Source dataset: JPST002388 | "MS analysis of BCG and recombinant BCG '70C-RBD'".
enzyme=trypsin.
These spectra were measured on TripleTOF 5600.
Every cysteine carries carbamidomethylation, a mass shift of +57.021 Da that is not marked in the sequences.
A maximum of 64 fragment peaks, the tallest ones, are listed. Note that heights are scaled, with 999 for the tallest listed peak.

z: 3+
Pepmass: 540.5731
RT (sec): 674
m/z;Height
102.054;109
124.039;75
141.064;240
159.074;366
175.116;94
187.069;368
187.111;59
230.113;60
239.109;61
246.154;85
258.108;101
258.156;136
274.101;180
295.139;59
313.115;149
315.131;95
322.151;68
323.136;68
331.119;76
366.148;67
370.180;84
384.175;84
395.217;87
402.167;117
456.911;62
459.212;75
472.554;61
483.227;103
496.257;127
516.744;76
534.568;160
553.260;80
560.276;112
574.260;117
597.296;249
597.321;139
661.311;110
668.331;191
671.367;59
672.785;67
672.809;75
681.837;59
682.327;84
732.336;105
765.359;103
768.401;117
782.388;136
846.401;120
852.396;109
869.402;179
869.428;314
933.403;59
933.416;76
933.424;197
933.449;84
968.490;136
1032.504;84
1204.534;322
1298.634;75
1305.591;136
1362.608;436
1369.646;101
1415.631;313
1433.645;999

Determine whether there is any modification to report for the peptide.
Yes, list oxidation on M15.

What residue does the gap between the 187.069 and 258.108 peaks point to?
The distance between the peaks is 71.039, which fits the residue mass of alanine (A), 71.037.

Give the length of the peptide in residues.
16 amino acid residues.

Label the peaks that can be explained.
175.12	y1+ +R
322.15	y2+ +M(ox)
459.21	y3+ +H
230.11	y3++
560.28	y4+ +T
661.31	y5+ +T
732.34	y6+ +A
846.40	y7+ +N
933.42	y8+ +S
1032.50	y9+ +V
516.74	y9++
574.26	y10++ +D
1204.53	y11+ +G
1305.59	y12+ +T
1362.61	y13+ +G
1433.65	y14+ +A
187.07	b2+ +GE
258.11	b3+ +A
315.13	b4+ +G
258.16	y2-CH4SO+
395.22	y3-CH4SO+
496.26	y4-CH4SO+
782.39	y7-CH4SO+
869.43	y8-CH4SO+
968.49	y9-CH4SO+
672.81	y13-H2O++
1369.65	y14-CH4SO+
1415.63	y14-H2O+
159.07	a2+
534.57	precursor-H2O+++
187.11	internal VS
274.10	internal TGD
331.12	internal GTGD
102.05	immonium E

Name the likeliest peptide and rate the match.
GEAGTGDVSNATTHM(ox)R 99%